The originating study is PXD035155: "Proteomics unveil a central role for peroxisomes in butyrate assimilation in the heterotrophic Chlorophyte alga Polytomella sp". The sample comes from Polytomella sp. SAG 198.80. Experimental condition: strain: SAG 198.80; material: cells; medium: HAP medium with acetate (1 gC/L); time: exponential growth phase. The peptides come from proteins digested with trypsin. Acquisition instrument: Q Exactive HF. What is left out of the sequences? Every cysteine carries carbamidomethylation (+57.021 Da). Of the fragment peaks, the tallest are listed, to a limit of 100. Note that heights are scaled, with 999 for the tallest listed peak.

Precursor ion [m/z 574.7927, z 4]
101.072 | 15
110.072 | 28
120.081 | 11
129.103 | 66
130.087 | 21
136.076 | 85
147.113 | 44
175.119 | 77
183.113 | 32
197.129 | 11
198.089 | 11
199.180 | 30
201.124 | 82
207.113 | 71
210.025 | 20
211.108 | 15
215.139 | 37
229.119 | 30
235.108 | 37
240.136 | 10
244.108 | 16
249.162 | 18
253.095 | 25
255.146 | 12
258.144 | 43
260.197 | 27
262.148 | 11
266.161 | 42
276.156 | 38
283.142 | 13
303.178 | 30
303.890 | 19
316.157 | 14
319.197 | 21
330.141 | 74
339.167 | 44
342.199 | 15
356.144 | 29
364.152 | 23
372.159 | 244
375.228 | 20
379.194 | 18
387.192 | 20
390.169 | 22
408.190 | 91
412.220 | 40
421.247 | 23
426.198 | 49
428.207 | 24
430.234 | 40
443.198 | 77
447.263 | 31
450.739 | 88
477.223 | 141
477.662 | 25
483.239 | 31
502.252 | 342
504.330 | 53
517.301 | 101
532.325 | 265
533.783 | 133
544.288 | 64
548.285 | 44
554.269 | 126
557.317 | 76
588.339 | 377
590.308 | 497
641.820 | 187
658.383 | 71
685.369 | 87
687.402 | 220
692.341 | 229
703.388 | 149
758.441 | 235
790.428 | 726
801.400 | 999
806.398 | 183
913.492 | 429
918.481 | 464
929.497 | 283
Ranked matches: {"KGWEAIDLTTDHKPTTPEEK": 0.90}
Elemental formula: C101H158N26O35
Theoretical neutral mass: 2295.1383 Da
Precursor error: +1.5 ppm
Share of listed intensity explained: 34%
Cleavages seen: 9 of 19
Observed mass: 2295.142 Da
Residues the ladder does not order: K1-I6, D7-L8, T10-D11, P14-T16, P17-E18
Peaks accounted for:
147.113  y1
276.156  y2
502.252  y4
801.400  y7
929.497  y8
533.783  y9++
641.820  y11++
692.341  y12++
806.398  y14++
685.369  b6
129.103  y1-H2O
130.087  y1-NH3
258.144  y2-H2O
387.192  y3-H2O
483.239  b4-H2O
554.269  b5-H2O
356.144  internal PEE
110.072  imm H